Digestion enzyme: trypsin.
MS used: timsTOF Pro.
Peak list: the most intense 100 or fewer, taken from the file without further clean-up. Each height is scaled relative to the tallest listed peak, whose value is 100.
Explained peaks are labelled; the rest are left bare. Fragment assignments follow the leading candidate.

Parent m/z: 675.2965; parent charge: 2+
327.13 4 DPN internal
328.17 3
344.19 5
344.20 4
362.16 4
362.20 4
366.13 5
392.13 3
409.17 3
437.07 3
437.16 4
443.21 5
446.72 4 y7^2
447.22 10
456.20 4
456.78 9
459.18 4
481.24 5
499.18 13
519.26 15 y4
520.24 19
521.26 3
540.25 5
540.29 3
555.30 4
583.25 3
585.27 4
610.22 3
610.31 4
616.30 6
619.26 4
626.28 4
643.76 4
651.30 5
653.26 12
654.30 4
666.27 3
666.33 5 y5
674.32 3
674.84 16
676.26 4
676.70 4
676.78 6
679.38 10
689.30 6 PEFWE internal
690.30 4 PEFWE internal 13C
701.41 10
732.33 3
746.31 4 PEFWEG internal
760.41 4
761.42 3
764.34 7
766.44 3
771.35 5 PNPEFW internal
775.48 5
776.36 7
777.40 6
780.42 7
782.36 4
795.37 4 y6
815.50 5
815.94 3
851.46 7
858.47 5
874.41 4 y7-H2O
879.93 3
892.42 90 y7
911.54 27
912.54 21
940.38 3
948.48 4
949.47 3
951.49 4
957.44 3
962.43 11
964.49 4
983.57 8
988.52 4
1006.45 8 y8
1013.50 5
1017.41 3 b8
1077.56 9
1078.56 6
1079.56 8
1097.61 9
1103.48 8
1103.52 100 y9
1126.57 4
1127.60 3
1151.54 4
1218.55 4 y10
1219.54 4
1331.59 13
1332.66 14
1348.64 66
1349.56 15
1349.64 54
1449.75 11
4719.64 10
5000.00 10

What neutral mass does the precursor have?
Taking the proton mass 1.00728 off the m/z and then multiplying by 2 gives 1348.578 Da.

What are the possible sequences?
MDPNPEFWEGK
Estimated probability: 0.99

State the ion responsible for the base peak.
Assignment for m/z 1103.52: y9, i.e. the last 9 residues (PNPEFWEGK), charge 1+.